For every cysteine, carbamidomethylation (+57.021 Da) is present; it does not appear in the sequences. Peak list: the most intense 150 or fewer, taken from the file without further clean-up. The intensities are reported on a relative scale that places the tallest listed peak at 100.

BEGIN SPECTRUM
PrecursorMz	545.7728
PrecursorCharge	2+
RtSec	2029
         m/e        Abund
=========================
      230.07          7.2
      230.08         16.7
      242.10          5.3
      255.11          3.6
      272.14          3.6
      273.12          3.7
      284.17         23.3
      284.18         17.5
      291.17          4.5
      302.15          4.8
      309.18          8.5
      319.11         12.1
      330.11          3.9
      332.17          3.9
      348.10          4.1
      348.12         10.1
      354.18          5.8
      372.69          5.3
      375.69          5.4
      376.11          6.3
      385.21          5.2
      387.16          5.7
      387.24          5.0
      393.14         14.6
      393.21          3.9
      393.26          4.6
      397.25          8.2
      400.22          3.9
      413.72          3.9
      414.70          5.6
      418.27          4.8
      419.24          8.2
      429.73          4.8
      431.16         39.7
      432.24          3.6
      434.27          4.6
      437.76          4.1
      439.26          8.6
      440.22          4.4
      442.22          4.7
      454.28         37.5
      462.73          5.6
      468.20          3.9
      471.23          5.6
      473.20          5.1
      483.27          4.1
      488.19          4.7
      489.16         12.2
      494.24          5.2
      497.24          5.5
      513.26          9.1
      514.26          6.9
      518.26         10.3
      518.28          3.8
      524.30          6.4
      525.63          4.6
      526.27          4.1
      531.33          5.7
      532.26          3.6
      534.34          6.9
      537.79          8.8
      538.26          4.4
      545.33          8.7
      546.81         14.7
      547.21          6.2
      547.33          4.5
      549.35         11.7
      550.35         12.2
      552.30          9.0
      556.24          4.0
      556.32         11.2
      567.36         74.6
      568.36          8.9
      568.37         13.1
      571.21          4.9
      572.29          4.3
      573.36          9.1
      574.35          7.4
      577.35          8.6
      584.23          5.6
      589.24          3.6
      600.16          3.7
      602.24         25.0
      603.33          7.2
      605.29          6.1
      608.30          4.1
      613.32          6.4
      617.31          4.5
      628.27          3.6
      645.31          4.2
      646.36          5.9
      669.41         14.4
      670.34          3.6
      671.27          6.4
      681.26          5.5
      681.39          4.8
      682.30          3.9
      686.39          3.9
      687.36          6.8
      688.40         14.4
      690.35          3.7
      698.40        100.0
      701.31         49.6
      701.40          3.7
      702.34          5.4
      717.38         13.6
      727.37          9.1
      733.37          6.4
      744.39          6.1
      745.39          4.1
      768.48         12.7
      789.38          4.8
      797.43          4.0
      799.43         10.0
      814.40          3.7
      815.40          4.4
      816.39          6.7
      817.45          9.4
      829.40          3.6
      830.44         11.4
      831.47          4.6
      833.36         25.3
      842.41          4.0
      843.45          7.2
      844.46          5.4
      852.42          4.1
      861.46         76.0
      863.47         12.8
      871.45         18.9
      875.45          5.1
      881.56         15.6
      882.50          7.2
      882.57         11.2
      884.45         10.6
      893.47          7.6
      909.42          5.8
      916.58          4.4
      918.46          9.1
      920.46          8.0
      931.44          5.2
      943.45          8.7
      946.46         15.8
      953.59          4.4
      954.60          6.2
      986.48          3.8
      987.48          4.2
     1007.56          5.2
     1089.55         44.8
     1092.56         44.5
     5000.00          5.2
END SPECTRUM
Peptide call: DNYMLGLHK, probability 0.99
Modifications: none
Molecular formula: C48H75N13O14S
Theoretical neutral mass: 1089.5277 Da
Error: +3.1 ppm
Share of listed intensity explained: 26%
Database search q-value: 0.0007
Order not fixed by the main ion series: D1-N2, H8-K9
Explained peaks:
230.08,b2+
284.17,y2+
284.18,y5++
302.15,int MLG
376.11,b3-NH3+
393.14,b3+
397.25,y3+
454.28,y4+
567.36,y5+
568.36,y5+ isotope
698.40,y6+
861.46,y7+

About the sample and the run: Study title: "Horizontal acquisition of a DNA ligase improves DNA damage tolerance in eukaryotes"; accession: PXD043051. The sample material stems from Adineta vaga. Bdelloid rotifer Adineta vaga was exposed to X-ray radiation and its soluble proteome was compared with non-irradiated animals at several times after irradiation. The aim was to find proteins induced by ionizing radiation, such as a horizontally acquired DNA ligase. Recorded for this sample: material: whole animal soluble protein extract. Protein cleavage by trypsin. Instrument: timsTOF Pro.